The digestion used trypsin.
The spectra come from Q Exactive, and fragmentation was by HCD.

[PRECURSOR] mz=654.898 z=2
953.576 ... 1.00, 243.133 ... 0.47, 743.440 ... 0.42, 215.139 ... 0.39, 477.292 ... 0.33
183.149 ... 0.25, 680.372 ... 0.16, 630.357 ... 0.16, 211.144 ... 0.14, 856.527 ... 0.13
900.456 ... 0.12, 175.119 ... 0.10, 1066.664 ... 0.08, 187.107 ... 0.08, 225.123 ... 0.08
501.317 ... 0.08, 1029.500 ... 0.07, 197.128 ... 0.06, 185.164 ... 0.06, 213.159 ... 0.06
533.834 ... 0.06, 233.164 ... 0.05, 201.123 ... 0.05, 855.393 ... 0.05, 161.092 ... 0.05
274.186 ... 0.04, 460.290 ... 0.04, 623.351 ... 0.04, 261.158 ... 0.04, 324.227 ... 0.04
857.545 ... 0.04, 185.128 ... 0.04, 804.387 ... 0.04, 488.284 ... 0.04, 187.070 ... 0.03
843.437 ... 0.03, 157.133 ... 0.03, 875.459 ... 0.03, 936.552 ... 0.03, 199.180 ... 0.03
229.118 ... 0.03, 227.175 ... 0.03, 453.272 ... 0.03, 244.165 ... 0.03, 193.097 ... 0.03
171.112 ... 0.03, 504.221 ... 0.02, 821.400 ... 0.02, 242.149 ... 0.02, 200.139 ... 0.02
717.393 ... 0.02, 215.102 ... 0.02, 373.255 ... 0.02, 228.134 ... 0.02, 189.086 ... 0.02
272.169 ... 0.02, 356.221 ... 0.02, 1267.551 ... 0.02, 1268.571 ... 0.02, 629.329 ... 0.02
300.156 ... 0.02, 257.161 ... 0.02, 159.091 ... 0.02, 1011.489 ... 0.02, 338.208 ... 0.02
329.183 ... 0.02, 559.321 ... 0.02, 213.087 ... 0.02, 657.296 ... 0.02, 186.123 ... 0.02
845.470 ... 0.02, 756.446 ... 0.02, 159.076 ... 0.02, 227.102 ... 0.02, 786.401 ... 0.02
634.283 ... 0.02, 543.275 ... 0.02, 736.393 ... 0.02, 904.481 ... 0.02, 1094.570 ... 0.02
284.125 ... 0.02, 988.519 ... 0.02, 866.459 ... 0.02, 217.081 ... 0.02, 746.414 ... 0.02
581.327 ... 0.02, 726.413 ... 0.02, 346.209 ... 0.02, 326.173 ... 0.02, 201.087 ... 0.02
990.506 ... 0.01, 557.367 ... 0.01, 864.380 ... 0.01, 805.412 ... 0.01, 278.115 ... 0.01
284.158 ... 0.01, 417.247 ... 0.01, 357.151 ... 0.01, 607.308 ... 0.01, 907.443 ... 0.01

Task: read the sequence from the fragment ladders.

At charge 2+, a precursor m/z of 654.898 gives a neutral mass of 1307.781 Da.

The y series is read from the C-terminus and starts from water plus a proton (19.018):
y1 175.119: +156.101 = R
y2 274.186: +99.067 = V
y3 373.255: +99.069 = V
y4 501.317: +128.062 = Q
y5 630.357: +129.040 = E
y6 743.440: +113.083 = L/I
y7 856.527: +113.087 = L/I
y8 953.576: +97.049 = P
y9 1066.664: +113.088 = L/I
Last y ion to MH+: 242.12 = possibly E + L/I, or K + N

b ladder (N-terminus first), start = proton (1.007):
b2 243.133: +242.126 = possibly E + L/I, or K + N
b3 356.221: +113.088 = L/I
b4 453.272: +97.051 = P

Together the steps give {242.126}LPLLEQVVR, with each open stretch written as its mass. L = Leu or Ile.

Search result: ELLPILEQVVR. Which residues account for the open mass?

EL weighs 242.127, for the gap of 242.126.
Calculated mass 1307.781 Da; observed 1307.781 Da.

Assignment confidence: 0.99
Marked peaks: y1 = 175.119 | internal LP-CO = 183.149 | internal LL-CO = 199.180 | internal QV-CO = 200.139 | internal LP = 211.144 | a2 = 215.139 | b2-H2O = 225.123 | internal LL = 227.175 | internal QV = 228.134 | b2 = 243.133 | y2-NH3 = 257.161 | y2 = 274.186 | internal LLP = 324.227 | b3-H2O = 338.208 | b3 = 356.221 | y3 = 373.255 | b4 = 453.272 | y8 2+ = 477.292 | y4 = 501.317 | y9 2+ = 533.834 | internal PILEQ = 581.327 | y5 = 630.357 | y6-NH3 = 726.413 | y6 = 743.440 | y7 = 856.527 | y8 = 953.576 | y9 = 1066.664